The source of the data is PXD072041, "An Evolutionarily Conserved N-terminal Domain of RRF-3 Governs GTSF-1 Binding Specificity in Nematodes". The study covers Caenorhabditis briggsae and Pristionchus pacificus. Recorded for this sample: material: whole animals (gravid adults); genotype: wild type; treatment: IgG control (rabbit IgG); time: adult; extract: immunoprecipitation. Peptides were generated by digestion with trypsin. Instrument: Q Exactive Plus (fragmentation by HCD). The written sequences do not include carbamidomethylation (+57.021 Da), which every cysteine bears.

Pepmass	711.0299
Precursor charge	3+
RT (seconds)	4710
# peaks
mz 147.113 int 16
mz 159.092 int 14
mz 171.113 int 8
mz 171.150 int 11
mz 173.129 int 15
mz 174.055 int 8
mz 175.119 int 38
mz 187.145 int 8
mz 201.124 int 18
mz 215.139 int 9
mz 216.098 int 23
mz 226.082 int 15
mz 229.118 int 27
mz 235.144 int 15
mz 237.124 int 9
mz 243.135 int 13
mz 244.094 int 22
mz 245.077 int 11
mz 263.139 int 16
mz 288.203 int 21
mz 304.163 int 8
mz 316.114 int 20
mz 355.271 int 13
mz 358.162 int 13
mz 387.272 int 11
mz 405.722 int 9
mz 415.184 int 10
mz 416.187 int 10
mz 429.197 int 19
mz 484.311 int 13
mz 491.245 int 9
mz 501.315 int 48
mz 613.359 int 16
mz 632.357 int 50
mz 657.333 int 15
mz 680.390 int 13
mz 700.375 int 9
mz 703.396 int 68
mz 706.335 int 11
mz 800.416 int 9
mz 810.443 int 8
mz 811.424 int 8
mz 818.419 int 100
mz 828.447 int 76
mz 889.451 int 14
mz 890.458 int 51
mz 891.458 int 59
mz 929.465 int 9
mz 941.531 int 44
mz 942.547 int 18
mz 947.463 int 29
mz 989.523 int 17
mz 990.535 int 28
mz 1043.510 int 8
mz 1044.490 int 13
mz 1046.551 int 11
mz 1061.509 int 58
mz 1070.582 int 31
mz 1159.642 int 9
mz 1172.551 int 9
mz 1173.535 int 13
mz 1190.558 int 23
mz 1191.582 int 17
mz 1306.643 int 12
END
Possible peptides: {"KLLEESQLENEDAMNVLR": 0.99}
Monoisotopic mass: 2130.0627 Da
Backbone bonds with an ion: 14 of 17
Protein match: Paramyosin (WBGene00113196, A0A2A6BN72)
Precursor neutral mass: 2130.068 Da
Order not fixed by the main ion series: K1-L3, S6-Q7
Matched peaks:
818.42 → y7
828.45 → b7
703.40 → y6
1061.51 → y9
632.36 → y5
501.32 → y4
941.53 → b8
175.12 → y1
1070.58 → b9
947.46 → y8
1190.56 → y10
216.10 → internal SQ
244.09 → internal EN
288.20 → y2
316.11 → internal EDA
613.36 → b5
226.08 → internal EN-H2O
657.33 → b11^2
1044.49 → y9-NH3
355.27 → b3
243.14 → internal LE
1173.54 → y10-NH3
484.31 → b4
706.34 → b12-NH3^2
387.27 → y3
245.08 → internal ED
800.42 → y7-H2O
405.72 → b7-H2O^2
1172.55 → y10-H2O
215.14 → internal LE-CO
811.42 → b7-NH3
810.44 → b7-H2O